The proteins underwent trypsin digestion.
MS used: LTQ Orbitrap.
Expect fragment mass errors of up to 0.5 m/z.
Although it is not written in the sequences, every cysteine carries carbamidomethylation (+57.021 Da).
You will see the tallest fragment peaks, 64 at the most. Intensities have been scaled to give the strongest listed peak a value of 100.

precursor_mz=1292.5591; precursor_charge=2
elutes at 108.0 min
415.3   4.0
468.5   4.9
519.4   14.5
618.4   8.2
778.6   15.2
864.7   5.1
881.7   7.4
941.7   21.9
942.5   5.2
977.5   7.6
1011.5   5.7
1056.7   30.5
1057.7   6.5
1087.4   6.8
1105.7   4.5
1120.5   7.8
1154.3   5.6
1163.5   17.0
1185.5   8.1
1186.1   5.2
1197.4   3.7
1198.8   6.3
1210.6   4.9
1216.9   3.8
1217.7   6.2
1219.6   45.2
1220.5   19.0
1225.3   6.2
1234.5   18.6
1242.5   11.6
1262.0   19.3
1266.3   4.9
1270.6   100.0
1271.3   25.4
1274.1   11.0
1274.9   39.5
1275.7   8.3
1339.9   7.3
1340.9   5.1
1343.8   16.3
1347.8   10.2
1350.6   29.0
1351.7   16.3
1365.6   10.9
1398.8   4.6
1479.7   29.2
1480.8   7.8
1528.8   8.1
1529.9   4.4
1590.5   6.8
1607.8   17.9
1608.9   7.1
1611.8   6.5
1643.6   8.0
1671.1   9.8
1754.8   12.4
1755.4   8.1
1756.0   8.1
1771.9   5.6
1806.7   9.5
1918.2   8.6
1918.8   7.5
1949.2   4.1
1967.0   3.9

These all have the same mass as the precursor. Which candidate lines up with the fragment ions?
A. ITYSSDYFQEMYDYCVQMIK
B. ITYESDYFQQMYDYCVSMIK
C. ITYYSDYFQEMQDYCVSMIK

Which one? A, ITYSSDYFQEMYDYCVQMIK. The b and y ions that match come to 20 for A, 2 for B and 2 for C.

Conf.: 99%
Peak annotations: y4 519.4, y5 618.4, y6 778.6, y7 941.7, y8 1056.7, y9 1219.6, y10 1350.6, y11 1479.7, y12 1607.8, y13 1754.8, y14 1918.2, y18^2 1185.5, b8 977.5, b9 1105.7, b10 1234.5, b11 1365.6, b12 1528.8, b13 1643.6, b14 1806.7, b15 1967.0, b9-H2O 1087.4, b10-NH3 1217.7, b11-H2O 1347.8, y7+i 942.5, y8+i 1057.7, y9+i 1220.5, y10+i 1351.7, y11+i 1480.8, b12+i 1529.9, y12+i 1608.9